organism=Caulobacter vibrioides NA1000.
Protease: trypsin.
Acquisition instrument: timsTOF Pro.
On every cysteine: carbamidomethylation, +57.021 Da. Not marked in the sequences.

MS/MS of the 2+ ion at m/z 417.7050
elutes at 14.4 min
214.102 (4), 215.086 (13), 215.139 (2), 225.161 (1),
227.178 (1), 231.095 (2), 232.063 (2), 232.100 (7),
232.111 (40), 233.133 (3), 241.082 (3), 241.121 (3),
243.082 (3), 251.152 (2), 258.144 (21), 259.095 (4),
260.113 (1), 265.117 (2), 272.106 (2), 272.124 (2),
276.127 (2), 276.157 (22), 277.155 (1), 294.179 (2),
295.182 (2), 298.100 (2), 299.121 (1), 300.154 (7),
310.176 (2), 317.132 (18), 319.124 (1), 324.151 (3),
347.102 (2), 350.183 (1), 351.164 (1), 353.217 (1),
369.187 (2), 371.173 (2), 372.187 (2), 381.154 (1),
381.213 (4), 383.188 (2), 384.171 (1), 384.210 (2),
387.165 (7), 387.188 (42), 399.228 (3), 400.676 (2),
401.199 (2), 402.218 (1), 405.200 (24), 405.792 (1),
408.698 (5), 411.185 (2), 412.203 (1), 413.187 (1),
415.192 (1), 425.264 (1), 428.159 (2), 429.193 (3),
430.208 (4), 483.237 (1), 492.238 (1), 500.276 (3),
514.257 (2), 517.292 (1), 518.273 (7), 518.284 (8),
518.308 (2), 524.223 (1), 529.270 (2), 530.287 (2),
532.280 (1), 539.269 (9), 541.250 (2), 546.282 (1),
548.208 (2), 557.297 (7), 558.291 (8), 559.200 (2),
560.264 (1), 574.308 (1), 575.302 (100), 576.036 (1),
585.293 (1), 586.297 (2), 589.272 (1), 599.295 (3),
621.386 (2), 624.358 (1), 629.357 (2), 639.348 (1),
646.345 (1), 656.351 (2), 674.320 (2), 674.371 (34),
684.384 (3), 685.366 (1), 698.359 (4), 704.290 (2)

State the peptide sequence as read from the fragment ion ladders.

With m/z 417.7050 and charge 2+, the precursor has a neutral mass of 833.395 Da.

Reading from the C-terminal end, the y series starts at water plus a proton (19.018):
y2 276.157: +257.139 = tentatively E + K, or R + T, order unknown
y3 405.200: +129.043 = E
y4 518.284: +113.084 = L/I
y5 575.302: +57.018 = G
y6 674.371: +99.069 = V
Last y ion to whole peptide (MH+): 160.03 = C(+57.02)

b fragments, read from the N-terminus, starting with one proton (1.007):
b? 317.132: +316.125 = tentatively C(+57.02) + R, order unknown
b? 430.208: +113.076 = L/I
Last b ion to whole peptide (MH+, less water): 386.18 = a gap that this step does not resolve

That gives CVGLE{257.139}; these steps do not settle the rest. Any L could be I.

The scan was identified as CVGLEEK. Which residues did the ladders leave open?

EK accounts for the 257.139 gap (calc. 257.138).
The whole peptide comes to 833.395 Da, against 833.395 measured.

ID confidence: confident, 99%
Labelled peaks: a2 (232.111); internal EE-H2O (241.082); y2-H2O (258.144); internal EE (259.095); y2 (276.157); b3-H2O (299.121); internal GLE (300.154); b3 (317.132); y3-H2O (387.188); internal VGLE (399.228); a4 (402.218); y3 (405.200); prec-H2O++ (408.698); b4-H2O (412.203); b4 (430.208); y4-H2O (500.276); y4 (518.284); b5-H2O (541.250); y5-H2O (557.297); y5 (575.302); y6-H2O (656.351); y6 (674.371)